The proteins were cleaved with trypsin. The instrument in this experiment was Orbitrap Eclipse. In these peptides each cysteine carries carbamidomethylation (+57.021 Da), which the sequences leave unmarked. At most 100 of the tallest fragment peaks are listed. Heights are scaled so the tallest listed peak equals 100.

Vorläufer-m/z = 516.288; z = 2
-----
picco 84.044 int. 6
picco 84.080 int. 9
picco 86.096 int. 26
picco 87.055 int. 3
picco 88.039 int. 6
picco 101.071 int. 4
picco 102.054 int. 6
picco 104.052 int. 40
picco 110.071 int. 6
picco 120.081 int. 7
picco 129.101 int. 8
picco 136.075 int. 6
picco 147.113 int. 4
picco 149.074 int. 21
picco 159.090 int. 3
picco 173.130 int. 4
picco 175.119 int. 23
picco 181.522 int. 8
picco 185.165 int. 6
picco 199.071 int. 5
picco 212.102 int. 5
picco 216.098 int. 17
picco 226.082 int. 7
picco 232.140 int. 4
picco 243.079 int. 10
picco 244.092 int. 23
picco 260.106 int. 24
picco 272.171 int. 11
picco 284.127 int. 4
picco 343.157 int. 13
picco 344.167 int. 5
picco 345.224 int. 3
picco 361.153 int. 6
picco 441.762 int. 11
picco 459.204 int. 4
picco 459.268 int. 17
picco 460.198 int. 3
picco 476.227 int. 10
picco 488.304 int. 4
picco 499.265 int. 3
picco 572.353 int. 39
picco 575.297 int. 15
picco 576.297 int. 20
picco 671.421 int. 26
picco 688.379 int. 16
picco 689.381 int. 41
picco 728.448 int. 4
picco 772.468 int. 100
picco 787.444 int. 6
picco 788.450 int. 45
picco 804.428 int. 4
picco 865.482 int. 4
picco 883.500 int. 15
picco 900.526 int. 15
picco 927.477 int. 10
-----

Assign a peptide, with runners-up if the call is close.
MQTVINLGR
How sure: 0.99
Next best: -

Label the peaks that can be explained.
84.044 is imm(Q-NH3), 86.096 is imm(L/I), 87.055 is imm(N), 101.071 is imm(Q), 104.052 is imm(M), 175.119 is y1, 232.140 is y2, 243.079 is b2-NH3, 260.106 is b2, 345.224 is y3, 361.153 is b3, 441.762 is y8-H2O^2, 459.268 is y4, 572.353 is y5, 671.421 is y6, 772.468 is y7, 883.500 is y8-NH3, 900.526 is y8
Apparently also in the isolation window: NEVIVWDR, 2+, precursor 515.77. Ions: 244.092 is b2, 476.227 is y3, 575.297 is y4, 688.379 is y5, 787.444 is y6